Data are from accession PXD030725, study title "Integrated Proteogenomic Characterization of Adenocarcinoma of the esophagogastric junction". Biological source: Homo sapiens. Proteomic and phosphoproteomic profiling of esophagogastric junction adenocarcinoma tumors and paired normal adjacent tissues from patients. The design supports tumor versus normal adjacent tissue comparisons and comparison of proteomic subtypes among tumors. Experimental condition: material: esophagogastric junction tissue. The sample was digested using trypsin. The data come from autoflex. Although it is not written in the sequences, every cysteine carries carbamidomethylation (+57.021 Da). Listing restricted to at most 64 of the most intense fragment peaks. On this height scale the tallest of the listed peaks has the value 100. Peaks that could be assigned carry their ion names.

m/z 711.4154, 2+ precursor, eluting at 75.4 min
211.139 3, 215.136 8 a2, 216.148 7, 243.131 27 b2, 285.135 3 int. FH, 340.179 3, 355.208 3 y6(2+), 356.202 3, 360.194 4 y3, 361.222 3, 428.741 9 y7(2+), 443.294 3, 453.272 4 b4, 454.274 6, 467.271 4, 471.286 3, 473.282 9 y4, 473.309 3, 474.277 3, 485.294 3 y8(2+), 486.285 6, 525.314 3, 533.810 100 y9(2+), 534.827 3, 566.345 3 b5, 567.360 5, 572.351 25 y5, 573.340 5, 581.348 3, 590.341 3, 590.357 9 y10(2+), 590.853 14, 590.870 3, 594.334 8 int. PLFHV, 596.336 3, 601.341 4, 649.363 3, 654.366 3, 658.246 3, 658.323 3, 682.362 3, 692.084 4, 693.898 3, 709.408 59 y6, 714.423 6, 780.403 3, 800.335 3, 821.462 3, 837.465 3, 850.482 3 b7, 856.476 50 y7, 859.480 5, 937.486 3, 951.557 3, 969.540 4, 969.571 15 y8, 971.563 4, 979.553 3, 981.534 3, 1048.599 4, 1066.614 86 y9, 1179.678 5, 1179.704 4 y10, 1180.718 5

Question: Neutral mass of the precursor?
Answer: 1420.816 Da, i.e. (m/z − 1.00728) × 2.

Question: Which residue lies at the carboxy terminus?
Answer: Arginine, i.e. R.

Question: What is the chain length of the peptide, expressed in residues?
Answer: It contains 12 residues.

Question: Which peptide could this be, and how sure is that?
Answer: IEIPLFHVLNAR - 0.99

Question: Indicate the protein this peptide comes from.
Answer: Ankyrin repeat domain-containing protein 13D (ANKRD13D, Q6ZTN6), residues 410 to 421 (other genes whose proteins hold it: 1).

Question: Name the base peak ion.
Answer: The peak at m/z 533.810 belongs to y9(2+), i.e. the last 9 residues (PLFHVLNAR), charge 2+.

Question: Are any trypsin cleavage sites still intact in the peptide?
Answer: None were missed.